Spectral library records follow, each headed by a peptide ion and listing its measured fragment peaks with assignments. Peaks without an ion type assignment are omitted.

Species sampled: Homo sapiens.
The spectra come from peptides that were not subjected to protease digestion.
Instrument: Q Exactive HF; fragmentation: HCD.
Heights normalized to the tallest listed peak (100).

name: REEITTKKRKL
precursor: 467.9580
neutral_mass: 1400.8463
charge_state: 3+
ions:
  - {mz: 200.140, intensity: 91, assignment: "y3-NH3^2+"}
  - {mz: 399.272, intensity: 29, assignment: "y3-NH3"}
  - {mz: 415.194, intensity: 76, assignment: "b3"}
  - {mz: 461.952, intensity: 58, assignment: "precursor-H2O^3+"}
  - {mz: 462.284, intensity: 82, assignment: "precursor-NH3^3+"}
  - {mz: 528.278, intensity: 67, assignment: "b4"}
  - {mz: 544.394, intensity: 100, assignment: "y4"}
  - {mz: 611.315, intensity: 27, assignment: "b5-H2O"}
  - {mz: 672.489, intensity: 46, assignment: "y5"}
  - {mz: 730.376, intensity: 26, assignment: "b6"}
  - {mz: 773.535, intensity: 31, assignment: "y6"}
How sure: 0.99